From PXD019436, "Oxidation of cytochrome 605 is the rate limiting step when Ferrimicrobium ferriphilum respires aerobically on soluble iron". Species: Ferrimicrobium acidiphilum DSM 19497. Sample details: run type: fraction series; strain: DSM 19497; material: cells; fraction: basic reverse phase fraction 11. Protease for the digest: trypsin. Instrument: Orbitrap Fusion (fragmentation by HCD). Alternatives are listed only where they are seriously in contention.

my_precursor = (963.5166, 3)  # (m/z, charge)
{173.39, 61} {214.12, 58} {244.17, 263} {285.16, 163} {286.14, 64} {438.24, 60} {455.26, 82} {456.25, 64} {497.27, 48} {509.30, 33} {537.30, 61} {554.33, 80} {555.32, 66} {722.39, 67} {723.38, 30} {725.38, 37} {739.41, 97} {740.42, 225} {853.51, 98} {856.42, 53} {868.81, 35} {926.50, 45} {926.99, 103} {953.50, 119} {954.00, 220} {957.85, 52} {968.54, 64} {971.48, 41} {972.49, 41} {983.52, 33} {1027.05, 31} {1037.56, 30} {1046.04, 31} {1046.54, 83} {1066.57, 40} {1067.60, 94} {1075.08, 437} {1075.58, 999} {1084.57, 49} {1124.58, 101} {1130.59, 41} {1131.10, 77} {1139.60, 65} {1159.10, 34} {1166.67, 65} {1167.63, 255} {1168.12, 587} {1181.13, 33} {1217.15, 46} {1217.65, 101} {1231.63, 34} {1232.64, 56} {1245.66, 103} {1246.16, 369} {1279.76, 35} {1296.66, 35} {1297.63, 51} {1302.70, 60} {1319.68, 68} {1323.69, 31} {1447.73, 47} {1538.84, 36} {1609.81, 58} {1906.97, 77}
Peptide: VNALGVGQPSIGQ[Deamidated]QGSDIVVDLPGVKDPK (40%); else VNALGVGQPSIGQQ[Deamidated]GSDIVVDLPGVKDPK (40%); else VNALGVGQ[Deamidated]PSIGQQGSDIVVDLPGVKDPK (5%)
Identified fragments, taking the likeliest candidate: 214.12: b2 | 244.17: y2 | 285.16: b3 | 438.24: b5-NH3 | 455.26: b5 | 497.27: int. PGVKD | 537.30: b6-NH3 | 554.33: b6 | 722.39: b8-NH3 | 739.41: b8 | 740.42: y7 | 853.51: y8 | 868.81: y26 3+ | 926.99: y18 2+ | 957.85: prec-NH3 3+ | 968.54: y9 | 983.52: y19 2+ | 1027.05: y20 2+ | 1066.57: y21-H2O 2+ | 1067.60: y10 | 1075.58: y21 2+ | 1130.59: y22-H2O 2+ | 1131.10: y22-NH3 2+ | 1139.60: y22 2+ | 1159.10: y23-H2O 2+ | 1166.67: y11 | 1168.12: y23 2+ | 1217.65: y24 2+ | 1246.16: y25 2+ | 1279.76: y12 | 1302.70: y26 2+ | 1538.84: y15 | 1609.81: b17